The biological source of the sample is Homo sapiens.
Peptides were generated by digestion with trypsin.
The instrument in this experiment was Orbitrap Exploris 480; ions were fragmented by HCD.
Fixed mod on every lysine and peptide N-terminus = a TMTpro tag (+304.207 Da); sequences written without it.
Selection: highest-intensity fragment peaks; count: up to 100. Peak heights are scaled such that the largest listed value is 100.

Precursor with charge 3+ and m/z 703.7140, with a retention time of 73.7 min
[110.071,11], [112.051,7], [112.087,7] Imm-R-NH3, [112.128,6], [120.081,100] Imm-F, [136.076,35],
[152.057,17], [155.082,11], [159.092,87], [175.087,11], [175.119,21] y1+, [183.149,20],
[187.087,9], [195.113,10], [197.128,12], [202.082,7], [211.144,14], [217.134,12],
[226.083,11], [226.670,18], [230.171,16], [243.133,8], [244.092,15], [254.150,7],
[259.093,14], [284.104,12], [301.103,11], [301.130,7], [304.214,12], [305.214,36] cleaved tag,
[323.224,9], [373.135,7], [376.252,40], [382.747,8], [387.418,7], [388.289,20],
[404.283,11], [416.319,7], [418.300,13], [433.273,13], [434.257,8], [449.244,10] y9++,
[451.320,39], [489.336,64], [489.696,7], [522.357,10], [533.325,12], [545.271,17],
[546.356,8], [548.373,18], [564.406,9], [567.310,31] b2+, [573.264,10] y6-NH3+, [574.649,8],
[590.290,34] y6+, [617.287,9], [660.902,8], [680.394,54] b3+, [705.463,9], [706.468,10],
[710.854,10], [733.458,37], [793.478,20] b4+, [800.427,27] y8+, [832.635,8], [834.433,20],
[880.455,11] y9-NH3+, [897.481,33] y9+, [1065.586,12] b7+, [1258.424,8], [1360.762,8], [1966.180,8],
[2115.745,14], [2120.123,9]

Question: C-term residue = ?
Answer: Arginine [R].

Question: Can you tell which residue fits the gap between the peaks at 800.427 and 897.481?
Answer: The difference is 97.054, which corresponds to proline (P), residue mass 97.053.

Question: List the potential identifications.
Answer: FDLLASNFPPLPGSSSR (prob. 99%)

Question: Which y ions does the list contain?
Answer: y1, y6, y8 and y9.

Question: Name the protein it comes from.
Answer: La-related protein 4 (LARP4, Q71RC2), residues 477 to 493.

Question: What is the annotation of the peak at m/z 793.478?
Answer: Ion: b4+. m/z: 793.478. Corresponds to the first 4 residues (FDLL), charge 1+.

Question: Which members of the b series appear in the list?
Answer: b2, b3, b4 and b7.